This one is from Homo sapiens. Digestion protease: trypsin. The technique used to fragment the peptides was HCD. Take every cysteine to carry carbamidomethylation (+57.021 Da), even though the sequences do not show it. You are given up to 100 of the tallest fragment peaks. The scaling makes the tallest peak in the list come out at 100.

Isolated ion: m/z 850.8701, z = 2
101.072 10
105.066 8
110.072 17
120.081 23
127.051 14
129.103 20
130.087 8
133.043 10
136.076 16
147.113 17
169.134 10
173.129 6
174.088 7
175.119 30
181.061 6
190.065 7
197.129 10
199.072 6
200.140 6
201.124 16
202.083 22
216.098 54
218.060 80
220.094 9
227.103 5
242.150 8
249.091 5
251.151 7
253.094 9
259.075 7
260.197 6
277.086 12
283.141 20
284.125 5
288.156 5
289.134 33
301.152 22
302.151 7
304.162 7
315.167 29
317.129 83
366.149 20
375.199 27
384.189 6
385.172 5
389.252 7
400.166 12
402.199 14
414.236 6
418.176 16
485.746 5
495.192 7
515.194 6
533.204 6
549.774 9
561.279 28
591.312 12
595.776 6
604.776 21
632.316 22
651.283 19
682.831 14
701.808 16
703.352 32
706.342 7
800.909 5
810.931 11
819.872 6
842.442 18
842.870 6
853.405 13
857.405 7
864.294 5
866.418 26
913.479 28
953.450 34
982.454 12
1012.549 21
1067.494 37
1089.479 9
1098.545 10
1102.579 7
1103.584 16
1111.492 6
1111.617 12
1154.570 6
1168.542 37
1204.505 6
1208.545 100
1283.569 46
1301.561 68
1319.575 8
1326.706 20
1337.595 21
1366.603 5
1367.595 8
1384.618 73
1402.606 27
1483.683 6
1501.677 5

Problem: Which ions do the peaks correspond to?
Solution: [(133.043, "a1"), (136.076, "imm. Y"), (175.119, "y1"), (190.065, "a2"), (218.060, "b2"), (289.134, "a3"), (304.162, "y2"), (317.129, "b3"), (375.199, "y3"), (400.166, "b4-H2O"), (418.176, "b4"), (515.194, "b5-H2O"), (533.204, "b5"), (561.279, "y4"), (632.316, "y5"), (703.352, "y6"), (866.418, "y7"), (953.450, "y8"), (1067.494, "y9"), (1168.542, "y10"), (1283.569, "y11"), (1366.603, "y12-H2O"), (1367.595, "y12-NH3"), (1384.618, "y12"), (1483.683, "y13")]

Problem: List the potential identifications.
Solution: CGVTDTNSYAAWAER (high, 99%)

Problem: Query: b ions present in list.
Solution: b2, b3, b4 and b5.

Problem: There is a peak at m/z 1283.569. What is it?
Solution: The peak at m/z 1283.569 is assigned to y11, which represents the last 11 residues (DTNSYAAWAER), charge 1+.

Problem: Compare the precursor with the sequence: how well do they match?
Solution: Theory gives m/z 850.8703; the error is then -0.2 ppm.